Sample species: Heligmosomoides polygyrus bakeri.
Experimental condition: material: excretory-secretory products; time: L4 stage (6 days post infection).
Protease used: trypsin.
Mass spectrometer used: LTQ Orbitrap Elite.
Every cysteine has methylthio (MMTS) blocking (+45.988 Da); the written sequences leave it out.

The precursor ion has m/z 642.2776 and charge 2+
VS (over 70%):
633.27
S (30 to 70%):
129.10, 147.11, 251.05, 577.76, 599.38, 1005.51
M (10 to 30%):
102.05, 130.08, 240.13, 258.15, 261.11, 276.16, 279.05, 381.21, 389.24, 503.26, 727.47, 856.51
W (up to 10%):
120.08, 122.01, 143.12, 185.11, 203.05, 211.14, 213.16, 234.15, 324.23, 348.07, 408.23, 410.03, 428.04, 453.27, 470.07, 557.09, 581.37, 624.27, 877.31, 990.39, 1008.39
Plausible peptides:
1) ECCEKPLLEK 0.99
Calculated mass: 1282.5430 Da
Cleavages seen: 8 of 9
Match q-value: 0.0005
Protein: Albumin (ALB, P02768)
Organism: Homo sapiens
Measured neutral mass: 1282.541 Da
Order not shown by the fragments: P6-L7
Fragment ions:
ion	m/z
a1	102.05
y1-H2O	129.10
y1	147.11
internal PL	211.14
a2	251.05
y2-H2O	258.15
y2	276.16
b2	279.05
internal PLL	324.23
y3	389.24
b3-H2O	410.03
b3	428.04
internal PLLE	453.27
y8++	503.26
b4	557.09
y9++	577.76
y5-H2O	581.37
y5	599.38
prec-H2O++	633.27
y6	727.47
y7	856.51
b7-H2O	877.31
b8-H2O	990.39
y8	1005.51